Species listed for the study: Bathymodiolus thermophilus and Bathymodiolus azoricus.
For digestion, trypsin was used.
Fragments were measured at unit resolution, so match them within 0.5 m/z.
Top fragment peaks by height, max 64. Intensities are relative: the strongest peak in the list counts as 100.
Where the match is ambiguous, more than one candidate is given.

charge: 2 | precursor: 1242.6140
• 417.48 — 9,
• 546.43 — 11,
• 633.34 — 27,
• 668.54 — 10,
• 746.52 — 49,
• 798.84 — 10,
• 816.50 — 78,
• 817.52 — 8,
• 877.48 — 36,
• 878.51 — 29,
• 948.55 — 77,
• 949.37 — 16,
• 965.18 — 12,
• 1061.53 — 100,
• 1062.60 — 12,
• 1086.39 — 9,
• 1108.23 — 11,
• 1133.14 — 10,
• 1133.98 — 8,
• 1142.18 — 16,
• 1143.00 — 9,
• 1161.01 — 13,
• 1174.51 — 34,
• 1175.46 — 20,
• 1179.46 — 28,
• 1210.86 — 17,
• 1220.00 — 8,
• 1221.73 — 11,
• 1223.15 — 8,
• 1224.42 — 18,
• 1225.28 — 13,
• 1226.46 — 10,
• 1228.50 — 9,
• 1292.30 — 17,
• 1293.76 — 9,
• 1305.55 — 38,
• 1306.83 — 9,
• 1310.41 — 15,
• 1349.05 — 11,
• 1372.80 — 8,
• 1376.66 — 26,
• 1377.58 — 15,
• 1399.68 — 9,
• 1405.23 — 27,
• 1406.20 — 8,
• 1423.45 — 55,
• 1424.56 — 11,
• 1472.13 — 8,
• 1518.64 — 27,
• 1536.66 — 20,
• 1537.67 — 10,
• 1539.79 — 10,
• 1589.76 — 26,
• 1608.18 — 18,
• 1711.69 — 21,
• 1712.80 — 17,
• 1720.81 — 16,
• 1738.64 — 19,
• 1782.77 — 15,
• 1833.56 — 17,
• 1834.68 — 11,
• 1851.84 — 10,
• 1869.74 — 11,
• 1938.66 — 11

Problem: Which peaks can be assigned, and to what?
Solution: y4 (546.43), y5 +S (633.34), y6 +L (746.52), y7 +M (877.48), y8 +A (948.55), y9 +L (1061.53), y10 +I (1174.51), y11 +M (1305.55), y12 +A (1376.66), y13 +Y (1539.79), y15 +GD (1711.69), y16 +A (1782.77), y17 +S (1869.74), b11 (1108.23), b12 +A (1179.46), b13 +M (1310.41), b14 +I (1423.45), b15 +L (1536.66), b17 +AM (1738.64), b18 +L (1851.84), b19 +S (1938.66), b15-18 (1518.64), b16-18 (1589.76), b17-18 (1720.81), y8 iso1 (949.37), y9 iso1 (1062.60), y10 iso1 (1175.46), y12 iso1 (1377.58), b14 iso1 (1424.56), b15 iso1 (1537.67), y15 iso1 (1712.80)

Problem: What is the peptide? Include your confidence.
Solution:
1. TVLADDSAGDYAMILAMLSELER, probability 90%

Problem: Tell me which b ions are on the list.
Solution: b11, b12, b13, b14, b15, b17, b18 and b19.

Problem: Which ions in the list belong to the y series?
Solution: y4, y5, y6, y7, y8, y9, y10, y11, y12, y13, y15, y16 and y17.

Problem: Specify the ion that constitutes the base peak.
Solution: m/z 1061.53 corresponds to y9, i.e. the last 9 residues (LAMLSELER), charge 1+.